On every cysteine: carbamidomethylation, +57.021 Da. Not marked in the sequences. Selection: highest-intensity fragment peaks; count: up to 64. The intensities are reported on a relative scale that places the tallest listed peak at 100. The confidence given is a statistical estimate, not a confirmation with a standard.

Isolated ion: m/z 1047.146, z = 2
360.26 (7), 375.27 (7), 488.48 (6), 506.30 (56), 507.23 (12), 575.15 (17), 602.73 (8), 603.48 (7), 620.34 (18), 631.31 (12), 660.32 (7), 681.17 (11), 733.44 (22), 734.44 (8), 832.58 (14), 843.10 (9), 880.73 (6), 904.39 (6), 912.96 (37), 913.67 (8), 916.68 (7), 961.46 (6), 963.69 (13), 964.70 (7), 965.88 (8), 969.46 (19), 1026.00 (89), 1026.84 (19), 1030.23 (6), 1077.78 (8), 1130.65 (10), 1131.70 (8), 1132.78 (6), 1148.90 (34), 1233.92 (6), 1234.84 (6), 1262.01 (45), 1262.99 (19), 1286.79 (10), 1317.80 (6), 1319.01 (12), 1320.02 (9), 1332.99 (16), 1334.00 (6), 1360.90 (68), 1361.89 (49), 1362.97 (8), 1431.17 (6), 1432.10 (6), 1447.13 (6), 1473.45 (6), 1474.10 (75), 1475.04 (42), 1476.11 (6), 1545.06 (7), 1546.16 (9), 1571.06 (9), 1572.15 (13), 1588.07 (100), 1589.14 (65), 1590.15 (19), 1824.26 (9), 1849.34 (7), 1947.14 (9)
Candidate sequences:
#1 (+43.01)-LLPTLLLRNALVLNPYVK (probable)
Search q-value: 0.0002; Organism: Bacillus subtilis; Observed mass: 2092.277 Da; Residues the ladder does not order: P3-L7, Y16-V17
Identified fragments: 488.48 is y(4)-H2O | 506.30 is y(4) | 507.23 is y(4) iso1 | 575.15 is b(10)^2 | 603.48 is y(5)-NH3 | 620.34 is y(5) | 681.17 is b(12)^2 | 733.44 is y(6) | 734.44 is y(6) iso1 | 832.58 is y(7) | 843.10 is b(15)^2 | 912.96 is y(16)^2 | 963.69 is b(8) | 964.70 is b(8) iso1 | 969.46 is y(17)^2 | 1077.78 is b(9) | 1130.65 is y(10) | 1131.70 is y(10) iso1 | 1148.90 is b(10) | 1233.92 is a(11) | 1262.01 is b(11) | 1262.99 is b(11) iso1 | 1286.79 is y(11) | 1332.99 is a(12) | 1360.90 is b(12) | 1361.89 is b(12) iso1 | 1474.10 is b(13) | 1475.04 is b(13) iso1 | 1571.06 is b(14)-NH3 | 1588.07 is b(14) | 1589.14 is b(14) iso1 | 1824.26 is y(16) | 1947.14 is b(17)

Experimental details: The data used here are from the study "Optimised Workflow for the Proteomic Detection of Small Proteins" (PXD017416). The biological material was derived from Bacillus subtilis subsp. subtilis str. 168. Conditions of this sample: strain: 168 trp+; material: cells; extract: Lys-C digest; method: LTQ Orbitrap Elite, CID. MS/MS fragmentation: CID. Fragments were measured at unit resolution, so match them within 0.5 m/z.